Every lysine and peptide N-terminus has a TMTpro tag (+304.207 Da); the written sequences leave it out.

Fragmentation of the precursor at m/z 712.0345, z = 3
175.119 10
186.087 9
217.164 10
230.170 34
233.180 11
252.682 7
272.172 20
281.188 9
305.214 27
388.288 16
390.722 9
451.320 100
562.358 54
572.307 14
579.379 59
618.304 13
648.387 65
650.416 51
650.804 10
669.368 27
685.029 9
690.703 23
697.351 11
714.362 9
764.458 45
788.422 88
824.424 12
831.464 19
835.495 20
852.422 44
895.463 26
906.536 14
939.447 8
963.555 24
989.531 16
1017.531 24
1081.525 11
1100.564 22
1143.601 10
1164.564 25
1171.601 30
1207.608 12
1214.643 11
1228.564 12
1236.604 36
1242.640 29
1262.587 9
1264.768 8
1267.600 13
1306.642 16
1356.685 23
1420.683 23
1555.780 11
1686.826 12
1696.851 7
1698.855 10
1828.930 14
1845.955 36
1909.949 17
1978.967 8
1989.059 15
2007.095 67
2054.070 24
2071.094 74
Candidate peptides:
- REM[Oxidation]DQTM[Oxidation]AANAQK	secure
Modifications: oxidation on M3 and oxidation on M7 | Error: +0.6 ppm | Share of listed intensity explained: 42% | Bond coverage: 8 of 12 | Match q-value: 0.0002 | Source protein: UMP-CMP kinase (Cmpk1, Q9DBP5) | Residues: 74-86 | Species: Mus musculus | Measured neutral mass: 2133.082 Da
Marked peaks: {"451.320": "y1", "579.379": "y2", "650.416": "y3", "764.458": "y4", "835.495": "y5", "906.536": "y6", "852.422": "b4", "1081.525": "b6", "1228.564": "b7", "788.422": "b4-CH4SO", "1017.531": "b6-CH4SO", "1164.564": "b7-CH4SO", "1306.642": "b9-CH4SO", "1420.683": "b10-CH4SO", "562.358": "a2", "824.424": "a4", "690.703": "precursor-CH4SO³⁺", "305.214": "intact tag"}

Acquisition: The analysed material came from Mus musculus. The proteins were cleaved with trypsin. Source instrument: Orbitrap Fusion Lumos.